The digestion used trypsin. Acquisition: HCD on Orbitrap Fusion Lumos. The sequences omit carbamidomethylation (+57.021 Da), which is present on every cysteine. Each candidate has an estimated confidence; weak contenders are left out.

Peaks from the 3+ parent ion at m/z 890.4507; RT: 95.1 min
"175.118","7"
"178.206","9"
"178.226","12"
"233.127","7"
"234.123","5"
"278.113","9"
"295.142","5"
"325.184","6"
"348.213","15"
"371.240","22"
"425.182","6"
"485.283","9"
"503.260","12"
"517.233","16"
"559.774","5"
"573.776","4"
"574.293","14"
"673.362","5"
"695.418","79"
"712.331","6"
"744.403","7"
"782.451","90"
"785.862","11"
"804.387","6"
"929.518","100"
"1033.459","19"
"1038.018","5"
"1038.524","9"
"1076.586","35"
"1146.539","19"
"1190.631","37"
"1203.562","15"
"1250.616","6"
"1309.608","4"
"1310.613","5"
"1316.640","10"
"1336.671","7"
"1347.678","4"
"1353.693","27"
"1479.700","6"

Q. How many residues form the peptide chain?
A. Residue count: 22.

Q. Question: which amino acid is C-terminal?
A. Arginine, written R.

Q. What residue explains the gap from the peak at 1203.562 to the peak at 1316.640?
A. The gap is 113.078, which matches leucine or isoleucine (L/I), residue mass 113.084.

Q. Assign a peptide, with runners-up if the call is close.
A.
1) GLPYK(gg)ATENDIYNFFSPLNPVR | 0.99

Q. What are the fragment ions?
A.
175.118 y1+ +R
371.240 y3+ +PV
485.283 y4+ +N
695.418 y6+ +PL
348.213 y6++
782.451 y7+ +S
929.518 y8+ +F
1076.586 y9+ +F
1190.631 y10+ +N
1353.693 y11+ +Y
673.362 b5+
744.403 b6+ +A
1203.562 b10+
1316.640 b11+ +I
1479.700 b12+ +Y
1336.671 y11-NH3+
278.113 int. YN
295.142 int. FF
325.184 int. PLN
425.182 int. YNF
503.260 int. PYK(gg)
574.293 int. PYK(gg)A
804.387 int. PYK(gg)ATE

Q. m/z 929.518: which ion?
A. The ion y8+ accounts for m/z 929.518: the last 8 residues (FSPLNPVR), charge 1+.

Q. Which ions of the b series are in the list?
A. b5, b6, b10, b11 and b12.